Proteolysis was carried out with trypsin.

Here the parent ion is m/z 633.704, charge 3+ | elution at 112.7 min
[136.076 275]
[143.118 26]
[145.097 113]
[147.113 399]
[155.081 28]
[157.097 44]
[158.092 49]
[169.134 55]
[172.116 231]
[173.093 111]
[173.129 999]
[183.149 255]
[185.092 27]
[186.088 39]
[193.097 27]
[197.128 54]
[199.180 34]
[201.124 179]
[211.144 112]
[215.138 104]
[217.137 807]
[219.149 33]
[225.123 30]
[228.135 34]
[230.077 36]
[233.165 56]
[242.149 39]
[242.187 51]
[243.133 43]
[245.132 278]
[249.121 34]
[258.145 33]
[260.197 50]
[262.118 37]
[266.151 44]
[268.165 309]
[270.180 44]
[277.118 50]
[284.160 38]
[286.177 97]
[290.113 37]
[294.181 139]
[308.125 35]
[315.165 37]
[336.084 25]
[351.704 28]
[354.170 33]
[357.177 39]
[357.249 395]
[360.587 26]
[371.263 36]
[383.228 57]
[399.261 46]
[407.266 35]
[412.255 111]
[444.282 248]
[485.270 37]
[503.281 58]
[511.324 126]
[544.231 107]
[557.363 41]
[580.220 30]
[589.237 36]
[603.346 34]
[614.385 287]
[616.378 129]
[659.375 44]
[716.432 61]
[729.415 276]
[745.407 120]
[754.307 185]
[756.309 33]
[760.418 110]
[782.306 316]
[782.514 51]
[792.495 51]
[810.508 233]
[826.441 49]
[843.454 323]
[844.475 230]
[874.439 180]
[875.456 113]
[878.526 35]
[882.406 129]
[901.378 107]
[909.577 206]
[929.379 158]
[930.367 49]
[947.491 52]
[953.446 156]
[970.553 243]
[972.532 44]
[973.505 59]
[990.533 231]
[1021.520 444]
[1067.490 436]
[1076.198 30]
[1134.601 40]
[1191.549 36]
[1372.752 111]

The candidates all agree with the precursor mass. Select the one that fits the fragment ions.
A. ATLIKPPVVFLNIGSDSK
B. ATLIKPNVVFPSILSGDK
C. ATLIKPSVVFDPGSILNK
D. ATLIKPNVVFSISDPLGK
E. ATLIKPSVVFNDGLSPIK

E

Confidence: 99%
Matched peaks: {"145.097": "a2", "147.113": "y1", "155.081": "b2-H2O", "173.093": "b2", "242.187": "y2-H2O", "258.145": "internal GLS", "260.197": "y2", "266.151": "internal PSV-H2O", "268.165": "b3-H2O", "270.180": "y5-H2O^2", "284.160": "internal PSV", "286.177": "b3", "357.249": "y3", "371.263": "a4", "383.228": "internal PSVV", "399.261": "b4", "412.255": "internal KPSV", "444.282": "y4", "557.363": "y5", "614.385": "y6", "729.415": "y7", "782.514": "a8", "792.495": "b8-H2O", "810.508": "b8", "826.441": "y8-NH3", "843.454": "y8", "909.577": "b9", "973.505": "y9-NH3", "990.533": "y9", "1372.752": "y13"}